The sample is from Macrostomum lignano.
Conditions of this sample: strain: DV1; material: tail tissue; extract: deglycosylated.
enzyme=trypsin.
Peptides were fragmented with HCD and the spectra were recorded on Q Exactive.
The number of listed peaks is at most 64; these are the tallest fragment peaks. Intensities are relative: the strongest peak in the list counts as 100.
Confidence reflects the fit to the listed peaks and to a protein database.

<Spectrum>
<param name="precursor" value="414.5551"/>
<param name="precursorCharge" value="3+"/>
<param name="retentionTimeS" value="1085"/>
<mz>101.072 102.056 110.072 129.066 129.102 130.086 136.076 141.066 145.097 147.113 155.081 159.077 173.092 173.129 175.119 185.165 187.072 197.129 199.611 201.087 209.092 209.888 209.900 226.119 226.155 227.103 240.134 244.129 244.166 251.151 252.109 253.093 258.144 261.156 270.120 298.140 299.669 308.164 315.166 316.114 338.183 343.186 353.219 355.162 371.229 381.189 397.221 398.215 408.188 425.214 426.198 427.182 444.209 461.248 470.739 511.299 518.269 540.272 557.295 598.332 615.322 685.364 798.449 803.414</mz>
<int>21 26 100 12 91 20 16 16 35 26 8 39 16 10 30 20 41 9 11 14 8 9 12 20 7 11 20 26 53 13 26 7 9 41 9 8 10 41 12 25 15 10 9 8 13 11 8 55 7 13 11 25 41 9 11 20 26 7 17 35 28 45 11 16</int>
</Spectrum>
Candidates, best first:
* KDAELSSLHNK (confidence 99%)
Cleavages seen: 9 of 10; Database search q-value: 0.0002; Precursor neutral mass: 1240.643 Da
Peaks accounted for:
102.06: immonium E
110.07: immonium H
129.10: y1-H2O
130.09: y1-NH3
147.11: y1
159.08: DA-CO internal
173.09: AE-CO internal
187.07: DA internal
199.61: y3^2+
201.09: AE internal
226.12: b2-H2O
227.10: b2-NH3
244.13: b2
251.15: LH internal
252.11: HN internal
261.16: y2
298.14: b3-NH3
299.67: y5^2+
315.17: b3
316.11: DAE internal
338.18: SLH internal
343.19: y6^2+
381.19: y3-NH3
398.22: y3
425.21: SSLH internal
426.20: b4-H2O
427.18: b4-NH3
444.21: b4
511.30: y4
540.27: b5-NH3
557.30: b5
598.33: y5
685.36: y6
798.45: y7